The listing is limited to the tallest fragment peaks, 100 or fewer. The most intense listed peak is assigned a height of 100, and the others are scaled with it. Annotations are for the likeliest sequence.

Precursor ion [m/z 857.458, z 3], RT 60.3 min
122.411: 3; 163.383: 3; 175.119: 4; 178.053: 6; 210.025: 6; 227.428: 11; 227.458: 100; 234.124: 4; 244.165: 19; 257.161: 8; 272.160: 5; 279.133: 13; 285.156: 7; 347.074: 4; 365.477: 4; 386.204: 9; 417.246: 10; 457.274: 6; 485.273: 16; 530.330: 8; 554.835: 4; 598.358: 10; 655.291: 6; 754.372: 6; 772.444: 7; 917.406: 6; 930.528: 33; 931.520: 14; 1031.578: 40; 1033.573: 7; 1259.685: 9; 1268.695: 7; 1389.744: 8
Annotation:
y9 1031.58
y8 930.53
a2 244.17
b5 485.27
b6 598.36
y3 417.25
b4 386.20
y11 1259.69
y4 530.33
internal PELAED 655.29
b2 272.16
y1 175.12
First choice: [Carbamidomethyl]-TIGGVISSPELAEDLTGTEILLER (tentative, 40%)
Measured neutral mass: 2569.352 Da

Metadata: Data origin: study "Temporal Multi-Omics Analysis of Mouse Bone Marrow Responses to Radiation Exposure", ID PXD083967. Taxonomy: Mus musculus. Sample conditions: strain: C57BL/6; material: bone marrow; method: proteomics LC-MS/MS, Orbitrap Exploris 240. Digestion enzyme: trypsin.